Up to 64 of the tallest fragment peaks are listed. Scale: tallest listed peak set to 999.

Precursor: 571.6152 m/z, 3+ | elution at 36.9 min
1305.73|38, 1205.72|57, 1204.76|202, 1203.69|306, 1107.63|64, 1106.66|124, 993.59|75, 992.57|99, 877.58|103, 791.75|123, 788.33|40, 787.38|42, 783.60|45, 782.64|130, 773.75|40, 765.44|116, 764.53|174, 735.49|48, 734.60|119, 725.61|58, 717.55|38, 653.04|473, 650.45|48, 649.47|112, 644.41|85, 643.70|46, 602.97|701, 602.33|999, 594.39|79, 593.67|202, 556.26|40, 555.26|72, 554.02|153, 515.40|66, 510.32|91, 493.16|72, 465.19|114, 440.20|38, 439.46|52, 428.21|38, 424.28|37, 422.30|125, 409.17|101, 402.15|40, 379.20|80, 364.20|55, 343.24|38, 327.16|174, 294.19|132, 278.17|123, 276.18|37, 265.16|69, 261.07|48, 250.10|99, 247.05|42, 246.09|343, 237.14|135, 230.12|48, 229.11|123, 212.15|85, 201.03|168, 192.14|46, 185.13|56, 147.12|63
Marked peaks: [(147.12, "y1+"), (229.11, "b2-NH3+"), (246.09, "b2+"), (276.18, "y2-H2O+"), (294.19, "y2+"), (409.17, "b3+"), (422.30, "y3+"), (439.46, "y7++"), (493.16, "b4-NH3+"), (510.32, "b4+"), (554.02, "y9++"), (602.33, "y10++"), (649.47, "y5+"), (650.45, "y5+ isotope"), (653.04, "y11++"), (725.61, "y12-H2O++"), (734.60, "y12++"), (764.53, "y6+"), (782.64, "y13-H2O++"), (791.75, "y13++"), (877.58, "y7+"), (992.57, "y8+"), (993.59, "y8+ isotope"), (1106.66, "y9+"), (1107.63, "y9+ isotope"), (1203.69, "y10+"), (1204.76, "y10+ isotope")]
Match: MNYTPNDLDNIKFK
Estimated confidence: almost certain
Monoisotopic mass: 1711.8240 Da; Matched intensity: 58%; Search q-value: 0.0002; Source protein: DivIVA family protein (Ccel_0600, B8I757); Protein's organism: Ruminiclostridium cellulolyticum; Precursor neutral mass: 1711.824 Da; Residues the ladder does not order: N10-I11

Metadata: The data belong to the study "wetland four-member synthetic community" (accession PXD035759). Sample conditions: organism: Ruminiclostridium cellulolyticum + Desulfovibrio vulgaris + Methanospirillum hungatei + Methanosaeta concilii; strain: H10 + Hildenborough + JF-1 + GP6; material: cells (quad-culture cell pellet); medium: modified VM medium with 10 g/L cellulose. Digestion protease: trypsin. Instrument used: LTQ Orbitrap Elite. Fragmentation used: HCD. Fragments were measured at unit resolution, so match them within 0.5 m/z.